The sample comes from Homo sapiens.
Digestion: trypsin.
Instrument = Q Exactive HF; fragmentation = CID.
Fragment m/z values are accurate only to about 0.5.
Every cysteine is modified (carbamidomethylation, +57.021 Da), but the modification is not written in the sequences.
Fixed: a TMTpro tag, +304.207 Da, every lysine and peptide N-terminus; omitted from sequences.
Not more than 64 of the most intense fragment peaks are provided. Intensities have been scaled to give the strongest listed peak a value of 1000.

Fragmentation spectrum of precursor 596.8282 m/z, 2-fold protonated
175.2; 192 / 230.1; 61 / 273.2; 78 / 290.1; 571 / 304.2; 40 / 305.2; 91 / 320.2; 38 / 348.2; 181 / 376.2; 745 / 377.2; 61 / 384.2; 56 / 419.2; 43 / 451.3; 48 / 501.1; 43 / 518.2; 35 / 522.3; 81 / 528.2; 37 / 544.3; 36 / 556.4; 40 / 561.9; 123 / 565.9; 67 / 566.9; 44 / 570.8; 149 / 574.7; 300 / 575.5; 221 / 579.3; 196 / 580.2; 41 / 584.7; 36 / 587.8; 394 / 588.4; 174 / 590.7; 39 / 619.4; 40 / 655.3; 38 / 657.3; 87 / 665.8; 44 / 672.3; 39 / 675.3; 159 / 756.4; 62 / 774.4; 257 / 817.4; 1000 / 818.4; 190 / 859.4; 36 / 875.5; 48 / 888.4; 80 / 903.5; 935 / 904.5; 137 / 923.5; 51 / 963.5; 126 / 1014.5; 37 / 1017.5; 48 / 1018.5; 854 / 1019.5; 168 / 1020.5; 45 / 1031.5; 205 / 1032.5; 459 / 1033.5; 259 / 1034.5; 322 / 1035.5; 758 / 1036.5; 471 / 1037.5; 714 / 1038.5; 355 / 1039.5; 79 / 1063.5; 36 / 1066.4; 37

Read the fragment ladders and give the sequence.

Neutral mass 1191.642 Da (precursor m/z 596.8282, 2+).

Reading from the C-terminal end, the y series starts at water plus a proton (19.018):
y1 175.2: +156.2 = R
y2 290.1: +114.9 = D
y3 419.2: +129.1 = E
y4 518.2: +99.0 = V
y5 619.4: +101.2 = T
y7 817.4: +198.0 = a gap that fits P + T, or V + V (order open)
Difference between MH+ and the last y ion: 375.2 = A with the terminal +304.21

Reading from the N-terminal end, the b series starts at a proton (1.007):
b1 376.2: +375.2 = A with the terminal +304.21
b ion 675.3: +299.1 = a gap that fits L/I + W (order open)
b ion 774.4: +99.1 = V
b ion 903.5: +129.1 = E
b ion 1018.5: +115.0 = D
The gap from the last b ion to the whole peptide (MH+, less water) is 156.1, which corresponds to R

Partial sequence: A<198.0>TVEDR.

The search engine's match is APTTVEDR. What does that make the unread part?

PT weighs 198.100, for the gap of 198.0.
Peptide mass: 1191.642 Da (calculated).

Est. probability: 99%
Fragment ions: {"817.4": "y7", "903.5": "b6", "1018.5": "b7", "376.2": "b1", "290.1": "y2", "587.8": "p-H2O 2+", "774.4": "b5", "175.2": "y1", "818.4": "y7 iso1", "348.2": "a1", "1019.5": "b7 iso1", "675.3": "b4", "904.5": "b6 iso1", "657.3": "b4-H2O", "273.2": "y2-NH3", "756.4": "b5-H2O", "377.2": "b1 iso1", "875.5": "a6", "419.2": "y3", "501.1": "y4-NH3", "556.4": "b3-H2O", "619.4": "y5", "518.2": "y4"}